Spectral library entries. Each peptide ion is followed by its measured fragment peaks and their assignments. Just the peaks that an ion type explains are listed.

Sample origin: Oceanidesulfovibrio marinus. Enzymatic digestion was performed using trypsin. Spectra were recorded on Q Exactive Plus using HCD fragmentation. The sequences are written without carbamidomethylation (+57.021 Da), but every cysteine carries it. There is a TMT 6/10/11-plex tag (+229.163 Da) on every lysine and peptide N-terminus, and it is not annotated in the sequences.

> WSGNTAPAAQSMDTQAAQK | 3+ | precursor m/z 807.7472
peak_mz:101.071 I:0.050 ion:Q immonium
peak_mz:141.102 I:0.067 ion:int AP-CO
peak_mz:169.097 I:0.192 ion:int AP
peak_mz:198.087 I:0.049 ion:int NT-H2O
peak_mz:200.103 I:0.087 ion:int AQ
peak_mz:216.098 I:0.058 ion:int NT
peak_mz:217.081 I:0.061 ion:int DT
peak_mz:219.080 I:0.043 ion:int SM
peak_mz:230.113 I:0.081 ion:int TQ
peak_mz:230.170 I:0.211 ion:intact tag
peak_mz:240.134 I:0.188 ion:int APA
peak_mz:287.134 I:0.041 ion:int NTA
peak_mz:301.150 I:0.043 ion:int TQA
peak_mz:368.192 I:0.246 ion:int PAAQ
peak_mz:376.275 I:0.490 ion:y1
peak_mz:416.248 I:0.044 ion:b1
peak_mz:455.225 I:0.071 ion:int PAAQS
peak_mz:487.305 I:0.083 ion:y2-NH3
peak_mz:504.334 I:0.442 ion:y2
peak_mz:575.371 I:0.663 ion:y3
peak_mz:646.408 I:0.518 ion:y4
peak_mz:674.345 I:0.074 ion:b4
peak_mz:757.444 I:0.045 ion:y5-NH3
peak_mz:774.466 I:0.145 ion:y5
peak_mz:775.393 I:0.215 ion:b5
peak_mz:818.435 I:0.089 ion:a6
peak_mz:828.419 I:0.064 ion:b6-H2O
peak_mz:846.430 I:1.000 ion:b6
peak_mz:875.515 I:0.148 ion:y6
peak_mz:990.542 I:0.178 ion:y7
peak_mz:1014.518 I:0.138 ion:b8
peak_mz:1085.558 I:0.151 ion:b9
peak_mz:1121.575 I:0.073 ion:y8
peak_mz:1208.617 I:0.103 ion:y9
peak_mz:1213.615 I:0.099 ion:b10
peak_mz:1300.651 I:0.039 ion:b11
peak_mz:1301.645 I:0.042 ion:b11 isotope
Estimated probability: 99%